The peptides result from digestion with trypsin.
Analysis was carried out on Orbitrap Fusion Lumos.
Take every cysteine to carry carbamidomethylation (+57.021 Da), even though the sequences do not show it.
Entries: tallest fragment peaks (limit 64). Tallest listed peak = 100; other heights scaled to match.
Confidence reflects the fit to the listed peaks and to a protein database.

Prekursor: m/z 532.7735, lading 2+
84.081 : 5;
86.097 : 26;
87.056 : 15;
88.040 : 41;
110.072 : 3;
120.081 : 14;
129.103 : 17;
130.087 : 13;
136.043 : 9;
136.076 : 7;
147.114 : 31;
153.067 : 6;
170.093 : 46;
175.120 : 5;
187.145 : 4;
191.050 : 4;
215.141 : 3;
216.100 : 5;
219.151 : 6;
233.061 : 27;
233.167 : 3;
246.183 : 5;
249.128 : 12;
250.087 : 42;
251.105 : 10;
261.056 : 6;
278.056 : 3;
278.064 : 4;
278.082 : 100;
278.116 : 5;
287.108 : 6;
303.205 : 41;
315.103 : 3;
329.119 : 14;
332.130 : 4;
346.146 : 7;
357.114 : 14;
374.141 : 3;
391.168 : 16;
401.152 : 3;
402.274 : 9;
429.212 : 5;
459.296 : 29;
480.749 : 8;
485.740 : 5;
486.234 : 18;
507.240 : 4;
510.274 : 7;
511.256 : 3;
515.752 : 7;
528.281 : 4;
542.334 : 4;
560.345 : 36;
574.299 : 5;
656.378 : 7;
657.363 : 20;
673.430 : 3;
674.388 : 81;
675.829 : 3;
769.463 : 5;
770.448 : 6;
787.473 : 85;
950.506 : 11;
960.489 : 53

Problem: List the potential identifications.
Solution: NM[Dioxidation]LNTGVGVK 90%

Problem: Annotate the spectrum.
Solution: 84.08 [Imm-K-NH3]; 86.10 [Imm-L/I]; 87.06 [a1]; 129.10 [y1-H2O]; 130.09 [y1-NH3]; 147.11 [y1]; 216.10 [internal-NT]; 246.18 [y2]; 250.09 [a2]; 261.06 [b2-NH3]; 278.08 [b2]; 303.21 [y3]; 374.14 [b3-NH3]; 391.17 [b3]; 402.27 [y4]; 459.30 [y5]; 542.33 [y6-H2O]; 560.35 [y6]; 656.38 [y7-H2O]; 657.36 [y7-NH3]; 674.39 [y7]; 769.46 [y8-H2O]; 770.45 [y8-NH3]; 787.47 [y8]; 950.51 [y9]

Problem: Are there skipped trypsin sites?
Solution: It has none.